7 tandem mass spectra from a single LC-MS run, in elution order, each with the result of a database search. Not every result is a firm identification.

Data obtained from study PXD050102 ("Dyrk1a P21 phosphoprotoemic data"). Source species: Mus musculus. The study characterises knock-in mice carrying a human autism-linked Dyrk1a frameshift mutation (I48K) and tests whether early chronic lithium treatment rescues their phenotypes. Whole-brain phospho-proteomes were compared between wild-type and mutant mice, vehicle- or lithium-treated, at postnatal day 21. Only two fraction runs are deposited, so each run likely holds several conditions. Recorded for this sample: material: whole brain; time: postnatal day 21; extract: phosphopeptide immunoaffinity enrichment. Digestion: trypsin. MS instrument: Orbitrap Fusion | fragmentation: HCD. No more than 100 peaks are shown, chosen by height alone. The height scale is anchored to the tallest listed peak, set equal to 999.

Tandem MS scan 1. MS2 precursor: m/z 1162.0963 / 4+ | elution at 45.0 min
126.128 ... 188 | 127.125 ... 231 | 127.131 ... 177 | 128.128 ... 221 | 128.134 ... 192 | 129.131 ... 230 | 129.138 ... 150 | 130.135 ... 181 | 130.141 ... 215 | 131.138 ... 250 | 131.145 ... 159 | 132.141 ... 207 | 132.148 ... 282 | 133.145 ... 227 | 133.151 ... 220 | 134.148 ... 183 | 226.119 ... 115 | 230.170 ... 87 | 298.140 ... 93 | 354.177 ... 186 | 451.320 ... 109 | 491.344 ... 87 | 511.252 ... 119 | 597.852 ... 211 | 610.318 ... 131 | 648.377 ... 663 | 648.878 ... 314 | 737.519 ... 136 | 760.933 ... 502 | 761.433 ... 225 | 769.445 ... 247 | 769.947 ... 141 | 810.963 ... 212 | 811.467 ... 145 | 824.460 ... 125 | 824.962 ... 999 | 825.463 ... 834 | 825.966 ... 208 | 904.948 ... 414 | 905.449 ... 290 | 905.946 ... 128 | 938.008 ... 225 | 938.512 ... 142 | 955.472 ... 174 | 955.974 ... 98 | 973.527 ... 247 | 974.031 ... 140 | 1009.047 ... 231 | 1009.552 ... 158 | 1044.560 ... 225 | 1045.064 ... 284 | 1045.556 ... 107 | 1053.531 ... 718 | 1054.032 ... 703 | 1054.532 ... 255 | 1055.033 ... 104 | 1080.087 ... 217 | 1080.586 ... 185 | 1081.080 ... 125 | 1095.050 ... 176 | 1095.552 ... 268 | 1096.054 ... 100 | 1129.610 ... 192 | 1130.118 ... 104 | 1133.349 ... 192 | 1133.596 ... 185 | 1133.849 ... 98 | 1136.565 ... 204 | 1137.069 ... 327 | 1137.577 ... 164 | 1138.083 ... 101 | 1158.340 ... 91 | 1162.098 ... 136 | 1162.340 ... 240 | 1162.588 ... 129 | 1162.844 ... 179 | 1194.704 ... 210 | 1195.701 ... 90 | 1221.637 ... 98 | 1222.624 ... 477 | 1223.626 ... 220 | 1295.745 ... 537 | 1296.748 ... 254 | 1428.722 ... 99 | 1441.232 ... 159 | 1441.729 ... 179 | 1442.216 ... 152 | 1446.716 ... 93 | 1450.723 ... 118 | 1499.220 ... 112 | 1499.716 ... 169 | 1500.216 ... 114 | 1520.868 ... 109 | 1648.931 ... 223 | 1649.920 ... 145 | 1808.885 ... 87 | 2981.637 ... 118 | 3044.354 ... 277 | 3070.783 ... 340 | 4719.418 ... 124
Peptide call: [TMTpro]-K[TMTpro]AQEETPQQPEAAAAVTT[Phospho]PVTPAGHSHPETNSNEK[TMTpro] (confidence 98%)
Mods: a TMTpro tag on the N-terminus, a TMTpro tag on K1, phosphorylation on T18 and a TMTpro tag on K35; Intensity explained: 80%; Protein's organism: Mus musculus; Order not shown by the fragments: A2-E5, P7-Q8, P10-E11, T17-T18, P19-V20, P22-H25, S26-H27, P28-E34
Interpreted peaks: reporter 126.128, reporter 127.125, reporter 127.131, reporter 128.128, reporter 128.134, reporter 129.131, reporter 129.138, reporter 130.135, reporter 130.141, reporter 131.138, reporter 131.145, reporter 132.141, reporter 132.148, reporter 133.145, reporter 133.151, reporter 134.148, internal-PQ 226.119, internal-PEA 298.140, internal-PQQ 354.177, y1 451.320, internal-PEAAAA 511.252, b5(2+) 597.852, b6(2+) 648.377, b6(2+) iso1 648.878, b1 737.519, b8(2+) 760.933, b8(2+) iso1 761.433, b9(2+) 824.962, b9(2+) iso1 825.463, b9(2+) iso2 825.966, y14(2+) 904.948, y14(2+) iso1 905.449, y14(2+) iso2 905.946, b11(2+) 938.008, b11(2+) iso1 938.512, y15(2+) 955.472, y15(2+) iso1 955.974, b12(2+) 973.527, b12(2+) iso1 974.031, b13(2+) 1009.047, b13(2+) iso1 1009.552, b14(2+) 1044.560, b14(2+) iso1 1045.064, y17(2+) 1053.531, y17(2+) iso1 1054.032, y17(2+) iso2 1054.532, y17(2+) iso3 1055.033, b15(2+) 1080.087, b15(2+) iso1 1080.586, b15(2+) iso2 1081.080, y18-98(2+) 1095.050, y18-98(2+) iso1 1095.552, y18-98(2+) iso2 1096.054, b16(2+) 1129.610, b16(2+) iso1 1130.118, precursor(4+) 1162.098, precursor(4+) iso1 1162.340, precursor(4+) iso2 1162.588, precursor(4+) iso3 1162.844, b5 1194.704, b5 iso1 1195.701, y8 1222.624, y8 iso1 1223.626, b6 1295.745, b6 iso1 1296.748, y10 1446.716, y26(2+) 1499.220, y26(2+) iso1 1499.716, y26(2+) iso2 1500.216, b8 1520.868, b9 1648.931, y14 1808.885

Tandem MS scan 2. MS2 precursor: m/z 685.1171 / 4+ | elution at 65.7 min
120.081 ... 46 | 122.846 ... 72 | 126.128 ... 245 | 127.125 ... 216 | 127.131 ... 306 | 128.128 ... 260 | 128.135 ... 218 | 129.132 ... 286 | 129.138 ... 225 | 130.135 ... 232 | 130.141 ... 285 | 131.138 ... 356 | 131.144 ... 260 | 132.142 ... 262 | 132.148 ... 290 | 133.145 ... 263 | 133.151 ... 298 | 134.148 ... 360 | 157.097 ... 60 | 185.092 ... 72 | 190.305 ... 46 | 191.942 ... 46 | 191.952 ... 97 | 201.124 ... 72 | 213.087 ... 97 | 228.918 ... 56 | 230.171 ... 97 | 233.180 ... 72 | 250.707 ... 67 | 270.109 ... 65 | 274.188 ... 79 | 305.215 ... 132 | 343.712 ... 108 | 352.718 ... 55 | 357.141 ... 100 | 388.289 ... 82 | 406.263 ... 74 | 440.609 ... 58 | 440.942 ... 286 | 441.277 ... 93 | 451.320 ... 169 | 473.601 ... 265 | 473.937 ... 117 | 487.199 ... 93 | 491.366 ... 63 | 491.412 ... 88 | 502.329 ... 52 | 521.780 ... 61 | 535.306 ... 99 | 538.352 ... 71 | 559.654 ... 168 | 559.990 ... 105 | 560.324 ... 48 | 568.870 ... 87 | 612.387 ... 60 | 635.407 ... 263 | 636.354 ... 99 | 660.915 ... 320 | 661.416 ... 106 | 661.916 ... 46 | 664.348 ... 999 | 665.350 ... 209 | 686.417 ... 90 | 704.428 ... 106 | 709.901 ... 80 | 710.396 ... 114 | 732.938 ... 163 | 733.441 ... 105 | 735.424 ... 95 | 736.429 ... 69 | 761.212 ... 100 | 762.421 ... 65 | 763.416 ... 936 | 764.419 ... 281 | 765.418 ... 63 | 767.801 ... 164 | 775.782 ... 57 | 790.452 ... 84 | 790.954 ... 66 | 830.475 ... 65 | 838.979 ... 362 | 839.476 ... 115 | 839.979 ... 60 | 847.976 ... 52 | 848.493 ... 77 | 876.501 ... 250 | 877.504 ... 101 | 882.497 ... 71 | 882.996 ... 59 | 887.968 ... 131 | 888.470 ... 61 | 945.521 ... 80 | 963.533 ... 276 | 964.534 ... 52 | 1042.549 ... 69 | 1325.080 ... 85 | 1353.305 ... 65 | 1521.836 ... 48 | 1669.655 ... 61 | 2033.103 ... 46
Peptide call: [TMTpro]-TEEVLSPDGSPSK[TMTpro]S[Phospho]PSK[TMTpro] (confidence 99%)
Mods: a TMTpro tag on the N-terminus, a TMTpro tag on K13, phosphorylation on S14 and a TMTpro tag on K17; Intensity explained: 80%; Protein's organism: Mus musculus; Order not shown by the fragments: P7-S10, P11-S14
Interpreted peaks: reporter 126.128, reporter 127.125, reporter 127.131, reporter 128.128, reporter 128.135, reporter 129.132, reporter 129.138, reporter 130.135, reporter 130.141, reporter 131.138, reporter 131.144, reporter 132.142, reporter 132.148, reporter 133.145, reporter 133.151, reporter 134.148, internal-SP-28 157.097, internal-SP 185.092, internal-LS 201.124, internal-PD 213.087, internal-PDG 270.109, intact tag 305.215, y4-98(2+) 352.718, internal-SPDG 357.141, b1 406.263, y1 451.320, y7(3+) 473.601, y7(3+) iso1 473.937, b2 535.306, y2 538.352, y5-98(2+) 568.870, y6-98(2+) 612.387, y3 635.407, a3 636.354, y7-98(2+) 660.915, y7-98(2+) iso1 661.416, y7-98(2+) iso2 661.916, b3 664.348, b3 iso1 665.350, y4-98 704.428, y7(2+) 709.901, y7(2+) iso1 710.396, y9-98(2+) 732.938, y9-98(2+) iso1 733.441, a4 735.424, a4 iso1 736.429, b4 763.416, b4 iso1 764.419, b4 iso2 765.418, y10-98(2+) 790.452, y10-98(2+) iso1 790.954, y11-98(2+) 838.979, y11-98(2+) iso1 839.476, y11-98(2+) iso2 839.979, b5 876.501, b5 iso1 877.504, y12-98(2+) 882.497, y12-98(2+) iso1 882.996, y11(2+) 887.968, y11(2+) iso1 888.470, b6-18 945.521, b6 963.533, b6 iso1 964.534

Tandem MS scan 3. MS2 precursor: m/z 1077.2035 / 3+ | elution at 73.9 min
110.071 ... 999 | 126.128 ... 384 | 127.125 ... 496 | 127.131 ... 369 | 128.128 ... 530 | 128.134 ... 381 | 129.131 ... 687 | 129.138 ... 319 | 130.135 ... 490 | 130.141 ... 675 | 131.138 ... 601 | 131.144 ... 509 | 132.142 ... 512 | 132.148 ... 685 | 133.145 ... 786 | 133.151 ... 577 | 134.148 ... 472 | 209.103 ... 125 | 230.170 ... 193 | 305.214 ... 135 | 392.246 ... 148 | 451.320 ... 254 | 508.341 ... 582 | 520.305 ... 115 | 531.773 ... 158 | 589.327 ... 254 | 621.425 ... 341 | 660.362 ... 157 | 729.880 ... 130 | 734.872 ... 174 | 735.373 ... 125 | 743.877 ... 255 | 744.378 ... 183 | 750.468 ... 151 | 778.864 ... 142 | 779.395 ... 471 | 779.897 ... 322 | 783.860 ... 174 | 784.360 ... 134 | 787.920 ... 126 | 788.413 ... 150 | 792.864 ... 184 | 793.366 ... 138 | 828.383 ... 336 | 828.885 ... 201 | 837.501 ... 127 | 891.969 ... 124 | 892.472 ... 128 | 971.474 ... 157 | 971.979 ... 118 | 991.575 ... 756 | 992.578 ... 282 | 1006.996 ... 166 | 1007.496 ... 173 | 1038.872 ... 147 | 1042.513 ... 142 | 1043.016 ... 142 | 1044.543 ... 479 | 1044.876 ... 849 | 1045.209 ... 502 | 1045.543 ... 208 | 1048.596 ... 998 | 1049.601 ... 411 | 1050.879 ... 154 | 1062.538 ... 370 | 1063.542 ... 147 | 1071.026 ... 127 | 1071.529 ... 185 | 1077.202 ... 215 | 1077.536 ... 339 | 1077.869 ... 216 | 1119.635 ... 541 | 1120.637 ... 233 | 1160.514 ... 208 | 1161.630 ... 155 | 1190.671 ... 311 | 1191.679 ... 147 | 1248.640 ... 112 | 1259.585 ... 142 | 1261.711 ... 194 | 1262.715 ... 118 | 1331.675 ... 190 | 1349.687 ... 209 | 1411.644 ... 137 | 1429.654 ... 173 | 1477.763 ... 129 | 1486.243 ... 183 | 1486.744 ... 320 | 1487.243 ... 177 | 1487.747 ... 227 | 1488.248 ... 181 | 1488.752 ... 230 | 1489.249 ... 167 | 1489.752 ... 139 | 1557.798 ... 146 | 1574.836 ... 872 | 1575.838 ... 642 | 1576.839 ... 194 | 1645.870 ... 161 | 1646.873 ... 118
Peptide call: [TMTpro]-SQS[Phospho]ASSIDVSTHAPSEAAAGPGSELGK[TMTpro] (confidence 95%)
Mods: a TMTpro tag on the N-terminus, phosphorylation on S3 and a TMTpro tag on K27; Intensity explained: 87%; Protein's organism: Mus musculus; Order not shown by the fragments: S3-D8, S10-T11, P14-E16, P21-G22
Interpreted peaks: imm H 110.071, reporter 126.128, reporter 127.125, reporter 127.131, reporter 128.128, reporter 128.134, reporter 129.131, reporter 129.138, reporter 130.135, reporter 130.141, reporter 131.138, reporter 131.144, reporter 132.142, reporter 132.148, reporter 133.145, reporter 133.151, reporter 134.148, internal-HA 209.103, intact tag 305.214, b1 392.246, y1 451.320, y2 508.341, b2 520.305, b3-98 589.327, y3 621.425, b4-98 660.362, b12-98(2+) 743.877, b12-98(2+) iso1 744.378, y4 750.468, b13-98(2+) 779.395, b13-98(2+) iso1 779.897, b12-18(2+) 783.860, b12-18(2+) iso1 784.360, y14(2+) 787.920, b12(2+) 792.864, b12(2+) iso1 793.366, b13(2+) 828.383, b13(2+) iso1 828.885, y5 837.501, y16(2+) 891.969, y16(2+) iso1 892.472, b17-98(2+) 971.474, b17-98(2+) iso1 971.979, y7 991.575, y7 iso1 992.578, b18-98(2+) 1006.996, b18-98(2+) iso1 1007.496, b19-98(2+) 1042.513, b19-98(2+) iso1 1043.016, precursor-98(3+) 1044.543, precursor-98(3+) iso1 1044.876, precursor-98(3+) iso2 1045.209, precursor-98(3+) iso3 1045.543, y8 1048.596, y8 iso1 1049.601, b8-98 1062.538, b8-98 iso1 1063.542, b20-98(2+) 1071.026, precursor-17(3+) 1071.529, precursor(3+) 1077.202, precursor(3+) iso1 1077.536, precursor(3+) iso2 1077.869, y9 1119.635, y9 iso1 1120.637, b8 1160.514, y10 1190.671, y10 iso1 1191.679, b10-98 1248.640, b9 1259.585, y11 1261.711, y11 iso1 1262.715, b11-98 1349.687, b11-18 1429.654, y14 1574.836, y14 iso1 1575.838, y14 iso2 1576.839, y15 1645.870, y15 iso1 1646.873

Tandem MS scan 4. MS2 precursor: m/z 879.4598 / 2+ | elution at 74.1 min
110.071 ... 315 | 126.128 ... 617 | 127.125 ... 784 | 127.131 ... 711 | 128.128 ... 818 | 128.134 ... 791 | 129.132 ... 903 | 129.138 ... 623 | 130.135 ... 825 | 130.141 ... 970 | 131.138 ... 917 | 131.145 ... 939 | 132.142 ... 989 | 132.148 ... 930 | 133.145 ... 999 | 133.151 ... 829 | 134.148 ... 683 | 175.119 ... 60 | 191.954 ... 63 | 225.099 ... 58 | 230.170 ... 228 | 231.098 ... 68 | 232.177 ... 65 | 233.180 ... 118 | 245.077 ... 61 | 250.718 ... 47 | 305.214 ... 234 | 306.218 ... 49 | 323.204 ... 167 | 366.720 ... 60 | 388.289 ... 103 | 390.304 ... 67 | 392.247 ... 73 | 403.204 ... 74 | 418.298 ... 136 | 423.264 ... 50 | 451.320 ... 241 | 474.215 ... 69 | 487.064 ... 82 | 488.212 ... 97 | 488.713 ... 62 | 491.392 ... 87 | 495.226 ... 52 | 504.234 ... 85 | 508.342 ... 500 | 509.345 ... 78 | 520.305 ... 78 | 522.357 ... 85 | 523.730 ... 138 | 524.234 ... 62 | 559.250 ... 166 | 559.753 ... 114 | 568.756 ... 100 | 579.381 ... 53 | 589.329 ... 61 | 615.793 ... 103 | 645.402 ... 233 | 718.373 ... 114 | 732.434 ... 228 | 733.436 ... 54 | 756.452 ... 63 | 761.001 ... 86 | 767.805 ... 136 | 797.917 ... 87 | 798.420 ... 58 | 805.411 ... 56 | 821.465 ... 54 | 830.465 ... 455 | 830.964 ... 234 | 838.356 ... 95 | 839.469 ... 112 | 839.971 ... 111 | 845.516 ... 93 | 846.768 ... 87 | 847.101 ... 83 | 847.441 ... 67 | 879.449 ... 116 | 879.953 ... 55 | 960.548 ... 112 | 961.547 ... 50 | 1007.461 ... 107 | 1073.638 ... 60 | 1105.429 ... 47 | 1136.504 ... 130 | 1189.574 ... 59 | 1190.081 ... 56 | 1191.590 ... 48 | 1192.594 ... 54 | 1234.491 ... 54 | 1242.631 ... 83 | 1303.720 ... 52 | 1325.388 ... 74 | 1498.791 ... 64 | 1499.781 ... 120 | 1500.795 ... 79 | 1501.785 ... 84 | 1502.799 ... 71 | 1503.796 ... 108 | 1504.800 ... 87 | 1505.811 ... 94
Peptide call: [TMTpro]-ISNS[Phospho]SEFSAK[TMTpro] (confidence 70%); [TMTpro]-IS[Phospho]NSSEFSAK[TMTpro] (confidence 25%)
Protein's organism: Mus musculus
Interpreted peaks, taking the likeliest candidate: reporter 126.128, reporter 127.125, reporter 127.131, reporter 128.128, reporter 128.134, reporter 129.132, reporter 129.138, reporter 130.135, reporter 130.141, reporter 131.138, reporter 131.145, reporter 132.142, reporter 132.148, reporter 133.145, reporter 133.151, reporter 134.148, intact tag 305.214, intact tag iso1 306.218, a1 390.304, b1 418.298, y1 451.320, y2 522.357, y4 756.452, precursor-98(2+) 830.465, precursor-98(2+) iso1 830.964, precursor(2+) 879.449, precursor(2+) iso1 879.953, y9-98 1242.631

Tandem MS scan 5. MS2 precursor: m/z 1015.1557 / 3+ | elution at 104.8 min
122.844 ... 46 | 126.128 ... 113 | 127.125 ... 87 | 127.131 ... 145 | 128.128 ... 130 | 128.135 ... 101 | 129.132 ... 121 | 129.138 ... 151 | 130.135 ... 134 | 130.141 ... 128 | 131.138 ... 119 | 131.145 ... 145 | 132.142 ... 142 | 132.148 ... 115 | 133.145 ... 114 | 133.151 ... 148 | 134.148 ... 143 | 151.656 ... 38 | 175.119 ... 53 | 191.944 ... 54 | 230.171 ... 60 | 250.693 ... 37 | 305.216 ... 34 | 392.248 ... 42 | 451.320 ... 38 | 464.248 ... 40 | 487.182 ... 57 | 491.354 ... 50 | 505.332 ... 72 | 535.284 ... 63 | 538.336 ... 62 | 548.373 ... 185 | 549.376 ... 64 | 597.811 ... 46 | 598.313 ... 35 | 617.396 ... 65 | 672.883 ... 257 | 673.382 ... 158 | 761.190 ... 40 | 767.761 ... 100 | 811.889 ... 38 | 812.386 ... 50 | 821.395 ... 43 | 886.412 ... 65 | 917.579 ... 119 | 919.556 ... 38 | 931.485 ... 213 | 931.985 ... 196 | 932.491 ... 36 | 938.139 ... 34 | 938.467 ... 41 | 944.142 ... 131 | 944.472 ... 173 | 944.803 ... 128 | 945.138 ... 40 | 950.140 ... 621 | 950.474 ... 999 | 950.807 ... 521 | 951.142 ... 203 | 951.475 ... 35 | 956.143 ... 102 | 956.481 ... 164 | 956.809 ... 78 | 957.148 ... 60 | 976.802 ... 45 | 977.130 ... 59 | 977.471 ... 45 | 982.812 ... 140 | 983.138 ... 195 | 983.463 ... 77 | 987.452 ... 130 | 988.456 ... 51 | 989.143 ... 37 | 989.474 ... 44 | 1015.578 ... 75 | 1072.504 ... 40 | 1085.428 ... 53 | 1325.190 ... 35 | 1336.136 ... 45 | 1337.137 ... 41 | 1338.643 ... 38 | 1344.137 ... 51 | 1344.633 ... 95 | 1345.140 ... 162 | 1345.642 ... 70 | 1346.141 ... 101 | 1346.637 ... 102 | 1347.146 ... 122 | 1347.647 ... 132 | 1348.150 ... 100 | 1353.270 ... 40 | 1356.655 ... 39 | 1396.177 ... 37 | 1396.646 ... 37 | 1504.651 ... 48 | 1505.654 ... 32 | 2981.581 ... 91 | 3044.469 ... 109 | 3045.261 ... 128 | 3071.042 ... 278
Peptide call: [TMTpro]-DRFGLEGDEESTMLEESVS[Phospho]PK[TMTpro] (confidence 85%)
Mods: a TMTpro tag on the N-terminus, phosphorylation on S19 and a TMTpro tag on K21; Intensity explained: 25%; Protein's organism: Mus musculus; Order not shown by the fragments: D1-D8, E9-M13, L14-S19
Interpreted peaks: reporter 126.128, reporter 127.125, reporter 127.131, reporter 128.128, reporter 128.135, reporter 129.132, reporter 129.138, reporter 130.135, reporter 130.141, reporter 131.138, reporter 131.145, reporter 132.142, reporter 132.148, reporter 133.145, reporter 133.151, reporter 134.148, intact tag 305.216, a1 392.248, y1 451.320, y2 548.373, y2 iso1 549.376, b8(2+) 597.811, b8(2+) iso1 598.313, y3-98 617.396, b12-18(2+) 811.889, b12-17(2+) 812.386, b13(2+) 886.412

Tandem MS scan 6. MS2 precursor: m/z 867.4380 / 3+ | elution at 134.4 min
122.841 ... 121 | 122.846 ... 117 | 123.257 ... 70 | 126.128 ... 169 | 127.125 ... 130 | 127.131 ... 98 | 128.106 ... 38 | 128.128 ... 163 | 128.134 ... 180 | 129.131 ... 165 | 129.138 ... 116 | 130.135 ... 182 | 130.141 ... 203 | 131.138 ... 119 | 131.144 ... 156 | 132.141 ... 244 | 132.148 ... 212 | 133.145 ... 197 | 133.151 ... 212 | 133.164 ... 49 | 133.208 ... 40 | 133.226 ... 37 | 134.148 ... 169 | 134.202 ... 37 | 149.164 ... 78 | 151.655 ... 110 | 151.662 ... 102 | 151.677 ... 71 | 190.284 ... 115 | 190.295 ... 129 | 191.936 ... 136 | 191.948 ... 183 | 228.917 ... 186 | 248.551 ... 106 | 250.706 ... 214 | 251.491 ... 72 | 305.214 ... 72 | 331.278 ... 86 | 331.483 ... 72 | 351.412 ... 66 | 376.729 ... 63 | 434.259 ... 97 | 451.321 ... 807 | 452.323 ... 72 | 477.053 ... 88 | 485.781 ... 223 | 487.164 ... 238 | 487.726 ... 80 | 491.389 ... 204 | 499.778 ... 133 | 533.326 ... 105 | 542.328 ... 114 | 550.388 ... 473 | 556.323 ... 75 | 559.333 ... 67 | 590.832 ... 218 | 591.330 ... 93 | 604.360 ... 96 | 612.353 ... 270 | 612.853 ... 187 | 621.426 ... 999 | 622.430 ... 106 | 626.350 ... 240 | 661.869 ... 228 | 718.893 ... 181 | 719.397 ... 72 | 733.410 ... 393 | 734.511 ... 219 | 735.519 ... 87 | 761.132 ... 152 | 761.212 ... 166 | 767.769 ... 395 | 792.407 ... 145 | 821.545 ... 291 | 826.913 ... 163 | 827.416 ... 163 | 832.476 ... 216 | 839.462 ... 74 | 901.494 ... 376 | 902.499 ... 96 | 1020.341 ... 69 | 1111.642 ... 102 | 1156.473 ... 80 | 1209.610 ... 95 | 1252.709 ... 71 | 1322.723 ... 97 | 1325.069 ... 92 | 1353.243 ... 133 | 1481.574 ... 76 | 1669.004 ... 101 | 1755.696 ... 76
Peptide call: [TMTpro]-EVAEVS[Phospho]PLS[Phospho]AANM[Oxidation]SIAVK[TMTpro] (confidence 99%)
Mods: a TMTpro tag on the N-terminus, phosphorylation on S6, phosphorylation on S9, oxidation on M13 and a TMTpro tag on K18; Intensity explained: 52%; Protein's organism: Mus musculus; Order not shown by the fragments: S6-L8, S9-M13
Interpreted peaks: reporter 126.128, reporter 127.125, reporter 127.131, reporter 128.128, reporter 128.134, reporter 129.131, reporter 129.138, reporter 130.135, reporter 130.141, reporter 131.138, reporter 131.144, reporter 132.141, reporter 132.148, reporter 133.145, reporter 133.151, reporter 134.148, intact tag 305.214, b1 434.259, y1 451.321, y1 iso1 452.323, b2 533.326, y2 550.388, b3 604.360, y3 621.426, y3 iso1 622.430, b4 733.410, y4 734.511, y4 iso1 735.519, y12-18(2+) 792.407, y5 821.545, b5 832.476, b6-98 901.494, b6-98 iso1 902.499, b8-98 1111.642, b8 1209.610

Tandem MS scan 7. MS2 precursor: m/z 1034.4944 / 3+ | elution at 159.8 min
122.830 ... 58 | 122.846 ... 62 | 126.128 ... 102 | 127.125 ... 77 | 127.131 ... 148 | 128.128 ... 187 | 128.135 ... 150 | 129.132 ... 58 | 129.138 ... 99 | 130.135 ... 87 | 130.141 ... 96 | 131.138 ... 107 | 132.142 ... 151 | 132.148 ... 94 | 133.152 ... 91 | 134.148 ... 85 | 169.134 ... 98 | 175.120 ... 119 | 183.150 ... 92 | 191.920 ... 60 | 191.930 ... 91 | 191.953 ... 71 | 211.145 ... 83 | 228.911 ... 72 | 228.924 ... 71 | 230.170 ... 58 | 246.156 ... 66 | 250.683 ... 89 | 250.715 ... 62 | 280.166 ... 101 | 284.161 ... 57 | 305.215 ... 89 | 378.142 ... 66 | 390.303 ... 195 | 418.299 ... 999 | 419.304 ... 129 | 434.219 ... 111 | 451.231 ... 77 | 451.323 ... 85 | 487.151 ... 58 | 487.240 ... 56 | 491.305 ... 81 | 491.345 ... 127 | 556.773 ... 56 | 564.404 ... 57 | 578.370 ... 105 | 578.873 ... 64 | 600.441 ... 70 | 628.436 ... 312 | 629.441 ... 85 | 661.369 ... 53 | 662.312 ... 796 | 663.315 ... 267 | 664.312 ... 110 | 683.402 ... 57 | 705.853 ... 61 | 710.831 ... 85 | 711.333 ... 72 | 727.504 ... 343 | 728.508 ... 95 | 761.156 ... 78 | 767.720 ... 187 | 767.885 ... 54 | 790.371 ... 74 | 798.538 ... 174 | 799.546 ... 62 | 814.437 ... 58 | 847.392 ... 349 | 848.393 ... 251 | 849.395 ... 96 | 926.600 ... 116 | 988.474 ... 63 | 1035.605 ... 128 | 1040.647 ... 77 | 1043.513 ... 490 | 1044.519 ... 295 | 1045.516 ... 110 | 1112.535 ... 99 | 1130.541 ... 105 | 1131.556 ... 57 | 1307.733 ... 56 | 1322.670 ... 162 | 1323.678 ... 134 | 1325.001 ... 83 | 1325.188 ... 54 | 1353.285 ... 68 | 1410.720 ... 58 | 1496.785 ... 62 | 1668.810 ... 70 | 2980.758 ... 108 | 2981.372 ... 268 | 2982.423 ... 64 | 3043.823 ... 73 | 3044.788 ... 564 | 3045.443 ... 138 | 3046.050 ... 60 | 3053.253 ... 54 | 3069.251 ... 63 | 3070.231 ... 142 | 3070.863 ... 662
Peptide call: [TMTpro]-IPIVAQNS[Phospho]EEESPLS[Phospho]PVGQPMGMAR (confidence 55%); [TMTpro]-IPIVAQNS[Phospho]EEES[Phospho]PLSPVGQPMGMAR (confidence 30%); [TMTpro]-IPIVAQNSEEES[Phospho]PLS[Phospho]PVGQPMGMAR (confidence 15%)
Protein's organism: Mus musculus
Interpreted peaks, taking the likeliest candidate: reporter 126.128, reporter 127.125, reporter 127.131, reporter 128.128, reporter 128.135, reporter 129.132, reporter 129.138, reporter 130.135, reporter 130.141, reporter 131.138, reporter 132.142, reporter 132.148, reporter 133.152, reporter 134.148, y1 175.120, internal-PI-28 183.150, internal-PI 211.145, y2 246.156, intact tag 305.215, internal-PLS[Phospho] 378.142, a1 390.303, b1 418.299, b1 iso1 419.304, y4 434.219, y11-98(2+) 556.773, a3 600.441, b3 628.436, b3 iso1 629.441, y6 662.312, y6 iso1 663.315, y6 iso2 664.312, y13(2+) 710.831, y13(2+) iso1 711.333, b4 727.504, b4 iso1 728.508, y7 790.371, b5 798.538, b5 iso1 799.546, y8 847.392, y8 iso1 848.393, y8 iso2 849.395, b6 926.600, b7 1040.647, y10 1043.513, y10 iso1 1044.519, y10 iso2 1045.516, y11-98 1112.535, y13-98 1322.670, y13-98 iso1 1323.678, b11-98 1496.785